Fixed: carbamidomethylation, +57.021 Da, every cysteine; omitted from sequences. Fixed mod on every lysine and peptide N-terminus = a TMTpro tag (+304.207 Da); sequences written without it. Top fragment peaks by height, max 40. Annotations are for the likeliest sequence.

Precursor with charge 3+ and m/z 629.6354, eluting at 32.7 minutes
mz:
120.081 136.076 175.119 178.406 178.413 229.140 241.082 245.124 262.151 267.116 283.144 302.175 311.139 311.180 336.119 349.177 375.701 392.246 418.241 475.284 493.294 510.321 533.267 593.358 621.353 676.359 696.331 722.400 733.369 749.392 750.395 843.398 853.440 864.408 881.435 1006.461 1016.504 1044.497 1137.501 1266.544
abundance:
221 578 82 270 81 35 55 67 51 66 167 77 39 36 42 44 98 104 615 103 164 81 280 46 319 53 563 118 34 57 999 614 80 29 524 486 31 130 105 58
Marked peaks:
- y1 +R, 175.119
- y2 +S, 262.151
- y4 +GV, 418.241
- y5 +D, 533.267
- y6 +Y, 696.331
- y7 +F, 843.398
- y8 +Y, 1006.461
- y9 +M, 1137.501
- y10 +E, 1266.544
- b1 +S, 392.246
- b2 +T, 493.294
- b3 +Q, 621.353
- b4 +E, 750.395
- b5 +M, 881.435
- b6 +Y, 1044.497
- y2-NH3, 245.124
- b2-H2O, 475.284
- b4-NH3, 733.369
- b5-NH3, 864.408
- a3, 593.358
- a4, 722.400
- a5, 853.440
- a6, 1016.504
- internal-YF-CO, 283.144
- internal-YF, 311.139
- internal-YDG, 336.119
- Imm-F, 120.081
- Imm-Y, 136.076
Best candidate: STQEMYFYDGVSR, very strong, 99%
Mods: only the fixed ones; Molecular formula: C77[13C]7H124N18[15N]2O27S; Cleavages seen: 11 of 12; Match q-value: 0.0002; Organism: Homo sapiens; Observed mass: 1885.884 Da; Order not fixed by the main ion series: G10-V11

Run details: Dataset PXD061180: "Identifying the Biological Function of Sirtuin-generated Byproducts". The analysed material came from Homo sapiens. Sample conditions: strain: HCT116; material: cell lysate; extract: soluble fraction after 48-58 °C heat gradient; multiplexed treatments: water control, O-acetyl-ADP-ribose, ADP-ribose, nicotinamide, NAD, AMP (1 mM each). Cleaved with trypsin. Instrument used: Orbitrap Fusion Lumos. Fragmentation used: HCD.